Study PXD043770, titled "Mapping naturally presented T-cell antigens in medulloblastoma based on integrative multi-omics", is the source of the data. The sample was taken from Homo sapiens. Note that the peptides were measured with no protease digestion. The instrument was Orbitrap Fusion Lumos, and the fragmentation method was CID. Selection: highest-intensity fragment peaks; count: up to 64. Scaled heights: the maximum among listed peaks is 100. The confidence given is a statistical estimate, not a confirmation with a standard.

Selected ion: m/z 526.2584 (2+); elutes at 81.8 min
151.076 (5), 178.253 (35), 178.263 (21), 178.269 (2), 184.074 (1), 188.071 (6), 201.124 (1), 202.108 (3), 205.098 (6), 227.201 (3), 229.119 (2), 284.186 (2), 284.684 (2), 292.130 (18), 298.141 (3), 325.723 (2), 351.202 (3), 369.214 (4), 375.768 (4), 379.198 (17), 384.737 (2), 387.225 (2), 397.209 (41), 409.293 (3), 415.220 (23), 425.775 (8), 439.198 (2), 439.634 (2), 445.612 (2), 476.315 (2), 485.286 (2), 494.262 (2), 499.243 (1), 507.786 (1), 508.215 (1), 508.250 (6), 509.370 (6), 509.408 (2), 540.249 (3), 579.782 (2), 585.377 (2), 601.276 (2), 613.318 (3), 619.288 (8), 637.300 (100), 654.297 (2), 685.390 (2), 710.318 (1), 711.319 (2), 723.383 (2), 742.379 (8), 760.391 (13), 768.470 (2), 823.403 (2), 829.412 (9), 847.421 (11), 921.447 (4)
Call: EVSVPTFSW, 99%
Modified residues: none; Theoretical neutral mass: 1050.5022 Da; Intensity explained: 61%; Backbone bonds with an ion: 6 of 8; Species: Homo sapiens; Neutral mass: 1050.502 Da
Ions assigned: {"y1": 205.10, "y2": 292.13, "y3": 439.20, "y4": 540.25, "y5": 637.30, "y7": 823.40, "b2": 229.12, "b4": 415.22, "b6": 613.32, "b7": 760.39, "b8": 847.42, "y5-H2O": 619.29, "b3-H2O": 298.14, "b4-H2O": 397.21, "b5-H2O": 494.26, "b7-H2O": 742.38, "b8-H2O": 829.41, "a2": 201.12, "a4": 387.23}